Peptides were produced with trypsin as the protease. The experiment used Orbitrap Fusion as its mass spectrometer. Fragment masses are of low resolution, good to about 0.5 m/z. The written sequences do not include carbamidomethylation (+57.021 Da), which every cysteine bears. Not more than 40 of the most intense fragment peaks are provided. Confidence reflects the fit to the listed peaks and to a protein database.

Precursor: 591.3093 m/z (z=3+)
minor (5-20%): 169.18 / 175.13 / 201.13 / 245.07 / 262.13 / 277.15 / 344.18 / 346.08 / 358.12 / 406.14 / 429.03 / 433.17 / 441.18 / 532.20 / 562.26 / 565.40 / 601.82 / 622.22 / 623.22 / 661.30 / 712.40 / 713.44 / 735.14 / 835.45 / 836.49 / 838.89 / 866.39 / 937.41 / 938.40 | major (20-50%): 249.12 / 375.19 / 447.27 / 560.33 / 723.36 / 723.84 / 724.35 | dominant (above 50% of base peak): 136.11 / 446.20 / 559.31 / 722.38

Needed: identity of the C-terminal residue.
R (arginine).

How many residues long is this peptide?
It has 15 residues.

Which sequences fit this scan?
YLETDLSDLYLALSR
Posterior probability: 99%

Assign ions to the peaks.
- Y immonium, 136.11
- y1, 175.13
- y2-NH3, 245.07
- a2, 249.12
- y2, 262.13
- b2, 277.15
- y3-NH3, 358.12
- y3, 375.19
- b3, 406.14
- y4, 446.20
- y4 isotope, 447.27
- y5, 559.31
- y5 isotope, 560.33
- b5, 622.22
- y6, 722.38
- y6 isotope, 723.36
- y7, 835.45
- y7 isotope, 836.49
- b8, 937.41